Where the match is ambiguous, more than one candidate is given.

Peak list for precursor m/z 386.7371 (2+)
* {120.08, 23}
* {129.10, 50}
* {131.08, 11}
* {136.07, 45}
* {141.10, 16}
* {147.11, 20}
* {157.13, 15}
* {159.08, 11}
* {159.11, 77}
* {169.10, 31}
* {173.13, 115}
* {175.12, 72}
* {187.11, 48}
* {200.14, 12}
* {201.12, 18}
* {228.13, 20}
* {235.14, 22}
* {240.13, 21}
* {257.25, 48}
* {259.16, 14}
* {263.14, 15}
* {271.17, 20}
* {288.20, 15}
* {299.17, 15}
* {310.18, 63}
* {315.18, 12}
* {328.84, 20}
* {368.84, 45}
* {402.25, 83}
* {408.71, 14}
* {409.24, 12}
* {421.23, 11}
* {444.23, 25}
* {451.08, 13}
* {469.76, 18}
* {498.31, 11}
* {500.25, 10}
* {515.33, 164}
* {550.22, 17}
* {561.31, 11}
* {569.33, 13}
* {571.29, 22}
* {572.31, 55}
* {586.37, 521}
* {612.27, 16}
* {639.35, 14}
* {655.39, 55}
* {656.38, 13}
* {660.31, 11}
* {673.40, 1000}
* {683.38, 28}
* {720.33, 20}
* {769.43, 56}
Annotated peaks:
y1 +R 175.12
y2 +I 288.20
y3 +N 402.25
y4 +L 515.33
y5 +A 586.37
y6 +S 673.40
b2 +VS 187.11
y2-NH3 271.17
y6-H2O 655.39
b2-H2O 169.10
b3-H2O 240.13
a2 159.11
int. SA-CO 131.08
int. SA 159.08
int. LN-CO 200.14
int. LN 228.13
int. ALN 299.17
Peptide candidates:
#1 VSALNIR, probability 99%
Chemical formula: C33H61N11O10; Error: -0.8 ppm; Share of listed intensity explained: 70%; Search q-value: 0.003; Protein match: Uromodulin (UMOD, P07911); Residues: 443-449; Species: Homo sapiens; Neutral mass: 771.460 Da; Peptide ends: one end was not made by the enzyme; Residues whose order the peaks leave open: none

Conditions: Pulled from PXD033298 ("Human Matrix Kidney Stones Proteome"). The sample analysed here came from Homo sapiens. Recorded for this sample: material: kidney matrix stone; clinical group: nephrolithiasis; extract: guanidine HCl/EDTA protein extract, tryptic digest. Proteins were digested with trypsin. Data acquired on Orbitrap Fusion.